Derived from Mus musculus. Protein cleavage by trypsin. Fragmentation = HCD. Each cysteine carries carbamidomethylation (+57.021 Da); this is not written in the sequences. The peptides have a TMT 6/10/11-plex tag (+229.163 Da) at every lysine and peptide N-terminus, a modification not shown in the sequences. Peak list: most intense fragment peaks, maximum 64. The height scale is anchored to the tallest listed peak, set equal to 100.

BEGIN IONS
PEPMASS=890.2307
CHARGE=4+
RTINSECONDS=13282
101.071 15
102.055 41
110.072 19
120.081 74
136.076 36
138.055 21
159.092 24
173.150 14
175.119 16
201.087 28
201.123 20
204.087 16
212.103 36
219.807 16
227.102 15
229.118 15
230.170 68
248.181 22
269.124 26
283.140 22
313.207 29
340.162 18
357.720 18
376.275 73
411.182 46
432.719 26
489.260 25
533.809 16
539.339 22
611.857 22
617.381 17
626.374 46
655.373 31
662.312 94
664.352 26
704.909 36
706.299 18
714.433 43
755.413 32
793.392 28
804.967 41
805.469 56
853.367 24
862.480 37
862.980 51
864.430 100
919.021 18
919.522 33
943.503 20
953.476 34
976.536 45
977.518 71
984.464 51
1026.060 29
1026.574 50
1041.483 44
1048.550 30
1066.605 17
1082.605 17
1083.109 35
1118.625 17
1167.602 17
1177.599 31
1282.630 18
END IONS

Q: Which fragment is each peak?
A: 102.055: Imm-E, 120.081: Imm-F, 230.170: whole tag, 269.124: int. GPN, 283.140: int. PNA, 340.162: int. GPNA, 357.720: y5^2, 376.275: y1, 411.182: b1, 533.809: y9^2, 611.857: y10^2, 617.381: y4, 655.373: y11^2, 704.909: y12^2, 706.299: b4-18, 714.433: y5, 804.967: y14^2, 805.469: y14^2 isotope, 853.367: b5-18, 862.480: y15^2, 862.980: y15^2 isotope, 919.021: y16^2, 919.522: y16^2 isotope, 943.503: b7-98, 976.536: y17^2, 984.464: b6, 1026.060: y18^2, 1041.483: b7, 1066.605: y9, 1082.605: y19^2, 1083.109: y19^2 isotope

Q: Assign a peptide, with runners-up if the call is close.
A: T[Phospho]PESFLGPNAALVDLDSLVSRPGPTPPGSK - secure, 99%

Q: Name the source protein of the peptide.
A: Epsin-1 (Epn1, Q80VP1), residues 469 to 498.

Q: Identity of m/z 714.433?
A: m/z 714.433 is assigned as y5, that is, the last 5 residues (PPGSK), charge 1+.

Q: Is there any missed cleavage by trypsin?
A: No missed sites.